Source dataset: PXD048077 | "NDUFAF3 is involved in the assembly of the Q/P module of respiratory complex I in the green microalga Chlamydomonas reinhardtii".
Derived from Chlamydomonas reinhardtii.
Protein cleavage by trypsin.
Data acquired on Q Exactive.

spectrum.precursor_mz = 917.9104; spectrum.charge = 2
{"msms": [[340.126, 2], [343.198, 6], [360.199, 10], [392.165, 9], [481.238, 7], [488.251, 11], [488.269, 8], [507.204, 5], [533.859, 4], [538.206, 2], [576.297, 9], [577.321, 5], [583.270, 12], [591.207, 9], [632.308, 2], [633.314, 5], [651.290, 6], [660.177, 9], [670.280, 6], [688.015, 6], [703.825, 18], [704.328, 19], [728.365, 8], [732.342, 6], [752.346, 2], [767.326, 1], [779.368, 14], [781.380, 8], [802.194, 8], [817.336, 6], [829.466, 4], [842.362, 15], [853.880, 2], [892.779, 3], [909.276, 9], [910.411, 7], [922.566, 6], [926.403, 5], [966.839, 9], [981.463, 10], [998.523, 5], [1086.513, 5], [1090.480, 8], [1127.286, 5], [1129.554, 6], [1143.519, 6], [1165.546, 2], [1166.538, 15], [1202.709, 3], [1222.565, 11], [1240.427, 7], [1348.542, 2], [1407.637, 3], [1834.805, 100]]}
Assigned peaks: 1834.805 is p; 704.328 is y16^2 M+1; 703.825 is y16^2; 779.368 is y9; 583.270 is y13^2; 488.251 is y6; 1222.565 is y14; 981.463 is y11; 360.199 is y4; 910.411 is y10; 732.342 is y17^2; 670.280 is b9; 853.880 is y20^2; 752.346 is y18-NH3^2; 1165.546 is y13; 632.308 is y8; 767.326 is b10
Match: GAEGGGPSGPSAMFGSGAGAGR
Estimated probability: 99%
PTMs: none
Chemical formula: C74H115N25O28S
Theoretical neutral mass: 1833.8064 Da
Precursor error: -0.1 ppm
Bonds covered: 12 of 21
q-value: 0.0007
Observed mass: 1833.806 Da
Termini: one end was not made by the enzyme
Stretches of unproven order: G1-A2, E3-G5, P7-S8, G15-S16, G17-A18, G19-R22